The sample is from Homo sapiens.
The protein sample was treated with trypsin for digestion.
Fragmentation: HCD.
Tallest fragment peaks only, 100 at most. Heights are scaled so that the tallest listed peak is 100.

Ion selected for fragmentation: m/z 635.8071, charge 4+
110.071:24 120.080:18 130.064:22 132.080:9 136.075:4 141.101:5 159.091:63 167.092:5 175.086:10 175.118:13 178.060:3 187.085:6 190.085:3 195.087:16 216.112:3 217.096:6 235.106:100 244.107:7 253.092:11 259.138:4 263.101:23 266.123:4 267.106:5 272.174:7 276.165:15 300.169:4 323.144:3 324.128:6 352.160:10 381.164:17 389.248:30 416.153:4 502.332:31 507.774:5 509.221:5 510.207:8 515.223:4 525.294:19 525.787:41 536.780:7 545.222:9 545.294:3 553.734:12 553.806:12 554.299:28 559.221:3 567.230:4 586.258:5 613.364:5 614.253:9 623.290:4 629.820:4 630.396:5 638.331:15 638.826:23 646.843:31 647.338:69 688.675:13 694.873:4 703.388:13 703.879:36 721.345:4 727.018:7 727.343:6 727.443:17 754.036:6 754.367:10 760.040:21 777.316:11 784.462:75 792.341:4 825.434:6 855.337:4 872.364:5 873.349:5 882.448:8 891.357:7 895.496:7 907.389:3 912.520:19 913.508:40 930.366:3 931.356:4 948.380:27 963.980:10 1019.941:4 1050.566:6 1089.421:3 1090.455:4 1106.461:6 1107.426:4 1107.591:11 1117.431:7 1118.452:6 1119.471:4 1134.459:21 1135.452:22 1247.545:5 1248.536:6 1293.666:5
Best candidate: DFVDHYNGWIWGHQ[+0.9840]GPQLLTR
Confidence in the match: 0.99
Molecular formula: C118H162N32O32
Calculated mass: 2539.2033 Da
Precursor error: -1.6 ppm
Matched intensity: 78%
Observed mass: 2539.199 Da
Residues the ladder does not order: D1-F2
Fragment ions: 110.071 [H immonium] | 120.080 [F immonium] | 136.075 [Y immonium] | 159.091 [W immonium] | 167.092 [internal GH-CO] | 175.118 [y1] | 195.087 [internal GH] | 216.112 [internal GW-CO] | 235.106 [a2] | 244.107 [internal GW] | 253.092 [internal DH] | 259.138 [y2-NH3] | 263.101 [b2] | 267.106 [internal HQ[+0.9840]] | 272.174 [internal WI-CO] | 276.165 [y2] | 300.169 [internal WI] | 324.128 [internal GHQ[+0.9840]] | 352.160 [internal VDH] | 381.164 [internal WGH] | 389.248 [y3] | 416.153 [internal DHY] | 502.332 [y4] | 510.207 [internal WGHQ[+0.9840]] | 515.223 [internal VDHY] | 525.787 [y9²⁺] | 545.294 [y10-H2O²⁺] | 554.299 [y10²⁺] | 559.221 [b9-NH3²⁺] | 586.258 [b14³⁺] | 613.364 [y5-NH3] | 614.253 [b5] | 630.396 [y5] | 638.331 [y11-H2O²⁺] | 638.826 [y11-NH3²⁺] | 647.338 [y11²⁺] | 688.675 [y17³⁺] | 694.873 [y12-H2O²⁺] | 703.879 [y12²⁺] | 727.018 [y18³⁺] | 727.443 [y6] | 760.040 [y19³⁺] | 777.316 [b6] | 784.462 [y7] | 825.434 [y14²⁺] | 873.349 [b7-H2O] | 882.448 [y15²⁺] | 891.357 [b7] | 895.496 [y8-H2O] | 907.389 [b15²⁺] | 913.508 [y8] | 930.366 [b8-H2O] | 931.356 [b8-NH3] | 948.380 [b8] | 963.980 [y16²⁺] | 1019.941 [b17²⁺] | 1050.566 [y9] | 1106.461 [a9] | 1107.591 [y10] | 1117.431 [b9-NH3] | 1134.459 [b9] | 1135.452 [b9 13C] | 1247.545 [b10] | 1293.666 [y11]